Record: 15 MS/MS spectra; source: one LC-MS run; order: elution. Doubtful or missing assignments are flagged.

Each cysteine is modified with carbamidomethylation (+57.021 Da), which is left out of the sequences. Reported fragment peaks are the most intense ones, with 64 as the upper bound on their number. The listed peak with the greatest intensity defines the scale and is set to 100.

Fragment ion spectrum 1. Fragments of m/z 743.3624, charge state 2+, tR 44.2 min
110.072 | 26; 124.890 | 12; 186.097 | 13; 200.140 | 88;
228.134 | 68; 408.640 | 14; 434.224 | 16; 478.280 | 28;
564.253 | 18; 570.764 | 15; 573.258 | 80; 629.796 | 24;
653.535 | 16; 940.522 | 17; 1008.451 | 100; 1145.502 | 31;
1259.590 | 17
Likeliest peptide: NIIHGSDSVESAEK
How sure: 90%
Other possibilities: nothing close
Cleavages seen: 4 of 13
Order not fixed by the main ion series: N1-I2, G5-E10, S11-K14
Annotated peaks: imm H at 110.07; a2+ at 200.14; b2+ at 228.13; y4+ at 434.22; b4+ at 478.28; y11-H2O++ at 564.25; y11++ at 573.26; y12++ at 629.80; y10+ at 1008.45; y11+ at 1145.50

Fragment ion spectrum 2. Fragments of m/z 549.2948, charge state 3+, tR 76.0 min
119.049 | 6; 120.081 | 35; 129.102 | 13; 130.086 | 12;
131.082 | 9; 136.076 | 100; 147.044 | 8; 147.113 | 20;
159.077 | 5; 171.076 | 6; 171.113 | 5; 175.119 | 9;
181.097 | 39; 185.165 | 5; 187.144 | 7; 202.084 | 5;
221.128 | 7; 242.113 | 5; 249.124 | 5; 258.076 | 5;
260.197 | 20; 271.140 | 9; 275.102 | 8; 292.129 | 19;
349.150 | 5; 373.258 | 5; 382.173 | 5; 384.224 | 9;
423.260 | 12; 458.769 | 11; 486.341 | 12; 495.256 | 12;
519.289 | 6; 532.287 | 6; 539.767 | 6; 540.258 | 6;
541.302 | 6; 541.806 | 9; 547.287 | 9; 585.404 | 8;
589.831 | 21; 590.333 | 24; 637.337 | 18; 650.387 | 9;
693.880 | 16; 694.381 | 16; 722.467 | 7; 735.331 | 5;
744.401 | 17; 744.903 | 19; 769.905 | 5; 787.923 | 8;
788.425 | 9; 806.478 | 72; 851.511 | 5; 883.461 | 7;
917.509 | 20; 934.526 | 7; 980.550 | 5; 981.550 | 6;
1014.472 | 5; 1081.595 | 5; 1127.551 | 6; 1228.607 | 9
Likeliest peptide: ASTLLRDEELEEIK
How sure: 90%
Other possibilities: nothing close
Cleavages seen: 6 of 13
Order not fixed by the main ion series: L5-E12
Annotated peaks: y1-H2O+ at 129.10; y1-NH3+ at 130.09; a2+ at 131.08; y1+ at 147.11; b2+ at 159.08; b3-H2O+ at 242.11; y2+ at 260.20; y10++ at 637.34; y11++ at 693.88; y11++ M+1 at 694.38; y12++ at 744.40; y12++ M+1 at 744.90; y13++ at 787.92; y13++ M+1 at 788.43

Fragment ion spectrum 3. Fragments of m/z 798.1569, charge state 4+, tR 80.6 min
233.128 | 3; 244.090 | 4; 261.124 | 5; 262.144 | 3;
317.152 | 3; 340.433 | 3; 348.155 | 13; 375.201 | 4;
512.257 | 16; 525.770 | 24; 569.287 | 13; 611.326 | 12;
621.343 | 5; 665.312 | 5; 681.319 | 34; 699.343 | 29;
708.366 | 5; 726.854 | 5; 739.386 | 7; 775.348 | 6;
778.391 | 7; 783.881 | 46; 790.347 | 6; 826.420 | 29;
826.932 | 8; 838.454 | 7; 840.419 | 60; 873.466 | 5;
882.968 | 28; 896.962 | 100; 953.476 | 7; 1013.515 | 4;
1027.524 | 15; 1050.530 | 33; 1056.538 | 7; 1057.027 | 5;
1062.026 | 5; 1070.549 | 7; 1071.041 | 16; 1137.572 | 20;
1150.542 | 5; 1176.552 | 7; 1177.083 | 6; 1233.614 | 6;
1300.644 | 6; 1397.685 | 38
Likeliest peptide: RPEIPTEQSREENLIPYSPDVQVHAER
How sure: 99%
Other possibilities: nothing close
Cleavages seen: 13 of 26
Order not fixed by the main ion series: R1-E12, A25-R27
Annotated peaks: internal PY-CO at 233.13; internal PY at 261.12; internal PYS at 348.16; y3+ at 375.20; y4+ at 512.26; y9++ at 525.77; y10++ at 569.29; y5+ at 611.33; y12++ at 699.34; b12++ at 726.85; y6+ at 739.39; b13++ at 783.88; y7+ at 838.45; b14++ at 840.42; b15++ at 896.96; y8+ at 953.48; y9+ at 1050.53; b18-NH3++ at 1062.03; b18++ at 1070.55; y10+ at 1137.57; y11+ at 1300.64; y12+ at 1397.69

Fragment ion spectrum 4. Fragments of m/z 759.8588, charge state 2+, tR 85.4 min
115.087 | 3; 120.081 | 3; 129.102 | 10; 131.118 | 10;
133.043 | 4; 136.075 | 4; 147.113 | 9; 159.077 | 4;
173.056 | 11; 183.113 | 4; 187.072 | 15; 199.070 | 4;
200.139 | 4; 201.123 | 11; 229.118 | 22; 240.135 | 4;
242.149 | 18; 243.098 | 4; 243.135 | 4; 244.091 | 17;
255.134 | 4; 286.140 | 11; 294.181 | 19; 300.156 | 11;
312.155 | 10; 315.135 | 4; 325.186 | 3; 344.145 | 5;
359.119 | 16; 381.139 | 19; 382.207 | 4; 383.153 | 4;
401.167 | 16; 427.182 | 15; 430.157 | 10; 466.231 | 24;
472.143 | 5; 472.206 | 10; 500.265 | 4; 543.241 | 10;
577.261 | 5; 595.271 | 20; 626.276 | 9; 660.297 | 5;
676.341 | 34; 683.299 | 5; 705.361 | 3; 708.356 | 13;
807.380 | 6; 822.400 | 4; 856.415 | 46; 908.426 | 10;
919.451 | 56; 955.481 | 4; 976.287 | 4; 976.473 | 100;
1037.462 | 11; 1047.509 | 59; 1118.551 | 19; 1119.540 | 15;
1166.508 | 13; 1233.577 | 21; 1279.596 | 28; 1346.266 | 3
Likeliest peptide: GDLDAAGPNLEGDFK
How sure: 99%
Other possibilities: nothing close
Cleavages seen: 12 of 14
Order not fixed by the main ion series: G1-D2, G12-D13
Annotated peaks: imm F at 120.08; y1-H2O+ at 129.10; y1+ at 147.11; internal DA-CO at 159.08; b2+ at 173.06; internal DA at 187.07; internal DL-CO at 201.12; internal DL at 229.12; internal LE at 243.14; b3+ at 286.14; y2+ at 294.18; internal LDA at 300.16; internal PNL at 325.19; internal DLD at 344.15; internal GPNL at 382.21; b4-H2O+ at 383.15; b4+ at 401.17; y4+ at 466.23; b5+ at 472.21; b6+ at 543.24; y5-H2O+ at 577.26; y5+ at 595.27; internal PNLEGD at 626.28; y6+ at 708.36; y7+ at 822.40; y8+ at 919.45; y9+ at 976.47; y10+ at 1047.51; y11+ at 1118.55; y12+ at 1233.58

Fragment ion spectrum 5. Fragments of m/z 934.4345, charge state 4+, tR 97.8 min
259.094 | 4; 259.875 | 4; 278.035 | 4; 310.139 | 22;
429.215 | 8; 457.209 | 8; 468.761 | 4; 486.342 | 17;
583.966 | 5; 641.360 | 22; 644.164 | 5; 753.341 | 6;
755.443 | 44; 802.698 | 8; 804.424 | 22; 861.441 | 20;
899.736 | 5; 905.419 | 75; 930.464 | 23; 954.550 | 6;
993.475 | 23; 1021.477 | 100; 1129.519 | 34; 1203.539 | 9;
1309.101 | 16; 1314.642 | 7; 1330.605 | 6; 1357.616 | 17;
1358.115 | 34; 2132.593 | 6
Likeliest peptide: REIELYGCPPDFPEEEEEEEESSAKPGDIVVR
How sure: 90%
Other possibilities: nothing close
Cleavages seen: 9 of 31
Order not fixed by the main ion series: R1-L5, P10-D11, P13-K25, P26-D28, I29-R32
Annotated peaks: internal EE at 259.09; internal PPD at 310.14; internal PPDF at 457.21; y4+ at 486.34; b5+ at 641.36; y20+++ at 753.34; y7+ at 755.44; b6+ at 804.42; b7+ at 861.44; y24+++ at 905.42; a8+ at 993.48; b8+ at 1021.48; y20++ at 1129.52; y23++ at 1309.10; b11+ at 1330.61; y24++ at 1357.62; y24++ M+1 at 1358.12

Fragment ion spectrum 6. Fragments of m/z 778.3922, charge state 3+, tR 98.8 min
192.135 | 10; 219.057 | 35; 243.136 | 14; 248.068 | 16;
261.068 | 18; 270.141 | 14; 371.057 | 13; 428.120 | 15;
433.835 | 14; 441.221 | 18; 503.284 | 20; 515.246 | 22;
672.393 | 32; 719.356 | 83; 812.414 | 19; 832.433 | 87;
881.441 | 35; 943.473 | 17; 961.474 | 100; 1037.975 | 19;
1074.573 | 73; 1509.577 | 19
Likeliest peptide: DAEKAPTVSISCLELSENLEK
How sure: 90%
Other possibilities: nothing close
Cleavages seen: 7 of 20
Order not fixed by the main ion series: D1-A5, P6-V8, S9-C12, S16-E17, N18-K21
Annotated peaks: y4-H2O++ at 243.14; internal SC at 248.07; b9-H2O++ at 441.22; y4+ at 503.28; b5+ at 515.25; y6+ at 719.36; b8+ at 812.41; y7+ at 832.43; b9-H2O+ at 881.44; y8-H2O+ at 943.47; y8+ at 961.47; y9+ at 1074.57

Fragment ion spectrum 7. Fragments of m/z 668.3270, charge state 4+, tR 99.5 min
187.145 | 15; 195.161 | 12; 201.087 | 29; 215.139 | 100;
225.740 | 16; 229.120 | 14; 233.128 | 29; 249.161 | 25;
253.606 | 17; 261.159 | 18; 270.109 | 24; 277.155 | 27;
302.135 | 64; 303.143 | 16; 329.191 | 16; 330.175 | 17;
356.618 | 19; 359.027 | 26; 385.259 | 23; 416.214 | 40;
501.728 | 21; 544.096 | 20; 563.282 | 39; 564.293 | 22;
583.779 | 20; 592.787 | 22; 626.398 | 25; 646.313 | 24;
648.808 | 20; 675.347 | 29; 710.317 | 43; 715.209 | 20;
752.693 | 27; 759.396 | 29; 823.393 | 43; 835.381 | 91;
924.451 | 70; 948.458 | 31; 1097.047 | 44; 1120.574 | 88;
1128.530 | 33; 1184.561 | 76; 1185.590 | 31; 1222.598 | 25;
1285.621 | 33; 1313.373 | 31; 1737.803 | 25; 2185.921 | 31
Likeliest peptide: TAELSLDQFHDKTPYTIM(ox)FGPDK
How sure: 90%
Other possibilities: nothing close
Cleavages seen: 8 of 22
Order not fixed by the main ion series: T1-E3, S5-K12, P14-Y15, T16-I17, G20-K23
Annotated peaks: internal GPD at 270.11; b3+ at 302.14; y4+ at 416.21; y5+ at 563.28; y10-H2O++ at 583.78; y10++ at 592.79; y6+ at 710.32; y19+++ at 752.69; y8+ at 924.45; y10-CH4SO+ at 1120.57; y19++ at 1128.53; y10+ at 1184.56; y11+ at 1285.62

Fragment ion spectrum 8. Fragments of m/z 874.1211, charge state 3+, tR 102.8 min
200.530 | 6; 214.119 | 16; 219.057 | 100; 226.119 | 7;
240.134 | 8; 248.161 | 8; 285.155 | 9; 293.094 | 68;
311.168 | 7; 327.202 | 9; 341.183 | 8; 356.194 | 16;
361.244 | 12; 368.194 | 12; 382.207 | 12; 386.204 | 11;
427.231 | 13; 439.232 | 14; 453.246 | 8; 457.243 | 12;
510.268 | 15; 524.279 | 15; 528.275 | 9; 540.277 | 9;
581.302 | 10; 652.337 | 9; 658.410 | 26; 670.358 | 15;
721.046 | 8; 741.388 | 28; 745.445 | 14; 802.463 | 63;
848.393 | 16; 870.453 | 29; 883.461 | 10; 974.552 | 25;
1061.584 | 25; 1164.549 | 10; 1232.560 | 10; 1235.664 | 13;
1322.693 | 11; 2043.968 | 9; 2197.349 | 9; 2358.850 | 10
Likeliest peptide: ATAAAAAAAAAASVASASSSSTAGSPTVLTK
How sure: 99%
Other possibilities: nothing close
Cleavages seen: 15 of 30
Order not fixed by the main ion series: A1-A5, S13-A17, T22-A23, P26-V28, T30-K31
Annotated peaks: internal AAA at 214.12; b3-H2O+ at 226.12; y2+ at 248.16; internal AAAA at 285.16; y3+ at 361.24; b5-H2O+ at 368.19; b5+ at 386.20; b6-H2O+ at 439.23; b6+ at 457.24; b7-H2O+ at 510.27; b7+ at 528.28; b8-H2O+ at 581.30; b9-H2O+ at 652.34; y6+ at 658.41; b9+ at 670.36; b10+ at 741.39; y7+ at 745.45; y8+ at 802.46; b12+ at 883.46; y10+ at 974.55; y11+ at 1061.58; y13+ at 1235.66; y14+ at 1322.69

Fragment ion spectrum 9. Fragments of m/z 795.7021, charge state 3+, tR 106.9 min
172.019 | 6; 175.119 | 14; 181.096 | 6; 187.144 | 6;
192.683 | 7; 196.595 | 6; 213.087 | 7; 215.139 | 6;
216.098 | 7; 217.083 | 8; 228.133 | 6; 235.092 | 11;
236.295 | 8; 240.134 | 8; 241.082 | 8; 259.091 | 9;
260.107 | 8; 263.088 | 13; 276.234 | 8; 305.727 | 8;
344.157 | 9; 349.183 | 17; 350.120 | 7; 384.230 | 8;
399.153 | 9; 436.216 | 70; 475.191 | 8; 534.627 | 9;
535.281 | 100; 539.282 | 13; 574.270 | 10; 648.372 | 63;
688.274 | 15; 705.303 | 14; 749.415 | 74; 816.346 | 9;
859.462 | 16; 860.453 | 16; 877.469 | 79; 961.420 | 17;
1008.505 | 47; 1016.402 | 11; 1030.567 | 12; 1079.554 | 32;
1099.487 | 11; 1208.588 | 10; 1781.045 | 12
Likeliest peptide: MMSQQVQQSEEAMQTLVSSSR
How sure: 99%
Other possibilities: nothing close
Cleavages seen: 14 of 20
Order not fixed by the main ion series: Q4-V6, S9-E10
Annotated peaks: y1+ at 175.12; internal TL-CO at 187.14; internal TL at 215.14; internal SQ at 216.10; internal SE at 217.08; internal QV at 228.13; a2+ at 235.09; internal EE-H2O at 241.08; internal EE at 259.09; internal MQ at 260.11; b2+ at 263.09; internal SQQ at 344.16; y3+ at 349.18; b3+ at 350.12; y4+ at 436.22; y5+ at 535.28; y6+ at 648.37; b6-NH3+ at 688.27; b6+ at 705.30; y7+ at 749.42; b7-NH3+ at 816.35; y8-H2O+ at 859.46; y8-NH3+ at 860.45; y8+ at 877.47; b8+ at 961.42; y9+ at 1008.51; y10+ at 1079.55; y11+ at 1208.59

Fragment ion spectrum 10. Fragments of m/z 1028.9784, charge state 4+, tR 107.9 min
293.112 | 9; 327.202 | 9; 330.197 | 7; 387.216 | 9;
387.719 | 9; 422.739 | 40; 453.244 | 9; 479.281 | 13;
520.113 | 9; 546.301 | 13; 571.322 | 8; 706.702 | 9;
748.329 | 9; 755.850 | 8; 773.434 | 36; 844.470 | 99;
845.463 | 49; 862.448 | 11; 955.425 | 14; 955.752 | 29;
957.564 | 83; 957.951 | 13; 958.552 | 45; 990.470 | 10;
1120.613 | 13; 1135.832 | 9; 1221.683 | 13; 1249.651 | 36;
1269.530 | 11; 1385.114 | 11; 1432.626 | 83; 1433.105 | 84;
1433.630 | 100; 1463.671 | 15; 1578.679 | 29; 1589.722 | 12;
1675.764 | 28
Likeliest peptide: RFEIINAIYEPTEEECEWKPDEEDEVSEELKEK
How sure: 90%
Other possibilities: nothing close
Cleavages seen: 11 of 32
Order not fixed by the main ion series: R1-I4, P11-K19, E22-V26, S27-K33
Annotated peaks: internal YE at 293.11; b5++ at 330.20; b6++ at 387.22; b7++ at 422.74; b8++ at 479.28; b4+ at 546.30; b6+ at 773.43; b7+ at 844.47; y7+ at 862.45; y23+++ at 955.43; y23+++ M+1 at 955.75; b8+ at 957.56; b9+ at 1120.61; b10+ at 1249.65; y23++ at 1432.63; y12+ at 1463.67; y13+ at 1578.68; y14+ at 1675.76

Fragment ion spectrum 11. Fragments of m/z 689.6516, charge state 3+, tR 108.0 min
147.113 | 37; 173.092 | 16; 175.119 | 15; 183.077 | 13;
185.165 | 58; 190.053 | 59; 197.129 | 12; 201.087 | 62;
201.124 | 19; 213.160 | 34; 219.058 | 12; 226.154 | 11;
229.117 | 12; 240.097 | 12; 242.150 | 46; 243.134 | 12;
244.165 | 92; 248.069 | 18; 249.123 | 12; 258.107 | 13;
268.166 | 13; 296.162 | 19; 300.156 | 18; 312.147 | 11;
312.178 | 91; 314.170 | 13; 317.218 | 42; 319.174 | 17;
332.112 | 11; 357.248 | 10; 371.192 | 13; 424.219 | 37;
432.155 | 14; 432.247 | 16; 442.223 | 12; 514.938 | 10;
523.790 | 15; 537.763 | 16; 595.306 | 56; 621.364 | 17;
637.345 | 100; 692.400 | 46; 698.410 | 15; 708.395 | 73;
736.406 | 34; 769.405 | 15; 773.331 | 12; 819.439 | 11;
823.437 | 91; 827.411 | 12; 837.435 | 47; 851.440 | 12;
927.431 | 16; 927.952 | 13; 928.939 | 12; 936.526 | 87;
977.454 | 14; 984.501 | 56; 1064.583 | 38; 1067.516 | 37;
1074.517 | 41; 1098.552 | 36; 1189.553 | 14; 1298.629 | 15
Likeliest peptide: SCTTLENYNFELYDGLK
How sure: 99%
Other possibilities: nothing close
Cleavages seen: 9 of 16
Order not fixed by the main ion series: S1-C2, T3-Y8, G15-L16
Annotated peaks: y1+ at 147.11; b2+ at 248.07; y3+ at 317.22; b4-H2O+ at 432.16; y4+ at 432.25; y5+ at 595.31; y6+ at 708.40; y7-H2O+ at 819.44; y7+ at 837.44; y8+ at 984.50; y9+ at 1098.55

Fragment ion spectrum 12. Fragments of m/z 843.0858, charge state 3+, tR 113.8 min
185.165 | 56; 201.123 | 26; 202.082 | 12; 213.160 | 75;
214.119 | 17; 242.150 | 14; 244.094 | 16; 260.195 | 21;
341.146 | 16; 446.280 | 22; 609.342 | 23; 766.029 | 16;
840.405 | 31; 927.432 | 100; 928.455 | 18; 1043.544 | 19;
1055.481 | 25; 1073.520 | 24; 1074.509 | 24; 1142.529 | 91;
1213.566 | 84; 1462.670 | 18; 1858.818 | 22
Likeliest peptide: VIVNSMSVQDLQASQSACYWLK
How sure: 90%
Other possibilities: nothing close
Cleavages seen: 10 of 21
Order not fixed by the main ion series: V1-I2, V3-D10, L11-Q12, A17-C18, L21-K22
Annotated peaks: a2+ at 185.17; internal NS at 202.08; b2+ at 213.16; internal VN at 214.12; internal LQ at 242.15; internal QD at 244.09; y2+ at 260.20; y3+ at 446.28; y4+ at 609.34; y6+ at 840.41; y7+ at 927.43; y8+ at 1055.48; b10+ at 1073.52; y9+ at 1142.53; y10+ at 1213.57

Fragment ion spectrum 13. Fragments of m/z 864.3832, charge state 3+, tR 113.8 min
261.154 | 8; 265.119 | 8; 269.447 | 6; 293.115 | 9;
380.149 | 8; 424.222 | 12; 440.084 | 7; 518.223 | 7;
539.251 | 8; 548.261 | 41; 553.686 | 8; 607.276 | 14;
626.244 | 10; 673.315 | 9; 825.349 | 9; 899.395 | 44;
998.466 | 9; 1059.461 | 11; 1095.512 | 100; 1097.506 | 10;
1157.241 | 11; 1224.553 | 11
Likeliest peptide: YETNVDYSFFTEPVSCEVYNK
How sure: 90%
Other possibilities: nothing close
Cleavages seen: 8 of 20
Order not fixed by the main ion series: Y1-E2, T3-V5, D6-T11, S15-V18, N20-K21
Annotated peaks: y2+ at 261.15; a2+ at 265.12; b2+ at 293.12; y3+ at 424.22; y9-H2O++ at 539.25; y9++ at 548.26; b5+ at 607.28; y7+ at 899.40; y8+ at 998.47; y9+ at 1095.51; y10+ at 1224.55

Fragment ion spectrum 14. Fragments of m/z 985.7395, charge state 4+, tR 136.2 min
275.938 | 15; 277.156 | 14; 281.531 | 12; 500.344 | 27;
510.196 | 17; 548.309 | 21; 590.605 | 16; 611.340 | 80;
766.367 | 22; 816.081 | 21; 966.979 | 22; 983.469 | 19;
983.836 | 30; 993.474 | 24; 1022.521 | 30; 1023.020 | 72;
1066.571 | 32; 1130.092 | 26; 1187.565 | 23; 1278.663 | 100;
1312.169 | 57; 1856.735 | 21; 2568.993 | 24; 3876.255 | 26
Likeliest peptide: IYSALMDQAPNLSYDTIISEDLHAPDGLAVDWIHR
How sure: 60%
Other possibilities: nothing close
Annotated peaks: b2+ at 277.16; b5+ at 548.31; y4+ at 611.34; b9+ at 993.47; y18++ at 1022.52; y9+ at 1066.57; y11+ at 1278.66

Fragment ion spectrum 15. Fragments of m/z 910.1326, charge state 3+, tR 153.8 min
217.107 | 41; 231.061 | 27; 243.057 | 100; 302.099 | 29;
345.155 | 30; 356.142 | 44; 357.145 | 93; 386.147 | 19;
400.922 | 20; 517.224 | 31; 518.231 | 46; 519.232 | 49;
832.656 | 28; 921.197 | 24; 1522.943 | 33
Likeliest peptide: DADSLFEHELGALNMAALLRKEER
How sure: 45%
Other possibilities: nothing close
Annotated peaks: y3++ at 217.11; b3+ at 302.10

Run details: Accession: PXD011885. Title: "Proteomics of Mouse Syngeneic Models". Taxonomy: Mus musculus. Ten commonly used mouse syngeneic tumor models were characterised by proteomics, alongside genomics and transcriptomics, to compare them with human tumors for immuno-oncology model selection. Cells grown in vitro and tumors grown in immunocompetent strain-matched mice were split into membrane-enriched and soluble fractions. These runs are membrane fractions, one per model. Recorded for this sample: strain: LLCsr; tumor type: lung cancer; extract: membrane-enriched fraction. The proteins had been digested by trypsin. The measurements used Q Exactive as the mass spectrometer and HCD for fragmentation.